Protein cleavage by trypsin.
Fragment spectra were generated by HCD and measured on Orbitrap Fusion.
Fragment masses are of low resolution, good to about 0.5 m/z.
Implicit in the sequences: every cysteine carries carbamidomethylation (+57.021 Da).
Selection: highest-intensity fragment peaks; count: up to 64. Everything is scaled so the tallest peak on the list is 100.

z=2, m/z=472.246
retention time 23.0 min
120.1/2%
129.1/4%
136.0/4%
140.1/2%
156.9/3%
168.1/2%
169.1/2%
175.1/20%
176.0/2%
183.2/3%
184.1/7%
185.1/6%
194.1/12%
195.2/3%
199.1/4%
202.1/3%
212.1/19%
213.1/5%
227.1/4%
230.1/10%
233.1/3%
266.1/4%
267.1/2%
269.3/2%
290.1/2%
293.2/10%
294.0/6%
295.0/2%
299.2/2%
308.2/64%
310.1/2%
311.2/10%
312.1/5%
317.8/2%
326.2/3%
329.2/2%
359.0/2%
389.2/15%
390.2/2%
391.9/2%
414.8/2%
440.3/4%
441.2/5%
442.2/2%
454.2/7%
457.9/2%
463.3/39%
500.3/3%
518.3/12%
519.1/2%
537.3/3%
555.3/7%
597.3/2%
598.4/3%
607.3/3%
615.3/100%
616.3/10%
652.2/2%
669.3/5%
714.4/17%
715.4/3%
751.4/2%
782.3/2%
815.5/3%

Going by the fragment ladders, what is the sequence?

The neutral mass calculated from the precursor m/z 472.246 and charge 2+ is 942.477 Da.

y series, read from the C-terminus, starting from water plus a proton (19.018):
y1 175.1: +156.1 = R
y2 290.1: +115.0 = D
y3 389.2: +99.1 = V
y4 518.3: +129.1 = E
y5 615.3: +97.0 = P
y6 714.4: +99.1 = V
y7 815.5: +101.1 = T
End of the y ladder to MH+: 128.0 = K/Q

b-ion ladder, read starting at the N-terminus, from a single proton (1.007):
b2 230.1: +229.1 = tentatively D + N, or K/Q + T, order unknown
b3 329.2: +99.1 = V
b5 555.3: +226.1 = tentatively E + P, or L/I + L/I, order unknown
Last b ion to MH+ minus water: 370.2 = an unread stretch

Match = QTVPEVDR, mass (calc.) = 942.477 Da. The ladders do not distinguish K from Q.

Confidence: very high
Assignments: y5 615.3; y5++ 308.2; precursor-H2O++ 463.3; y1 175.1; b2-H2O 212.1; y6 714.4; y3 389.2; y4 518.3; b3-H2O 311.2; b2 230.1; y5 isotope 616.3; b5 555.3; a2 202.1; b5-H2O 537.3; y5-NH3 598.4; y6 isotope 715.4; y4-H2O 500.3; y7 815.5; y5-H2O 597.3; y2 290.1; b3 329.2; b7-H2O 751.4; y4 isotope 519.1; y3 isotope 390.2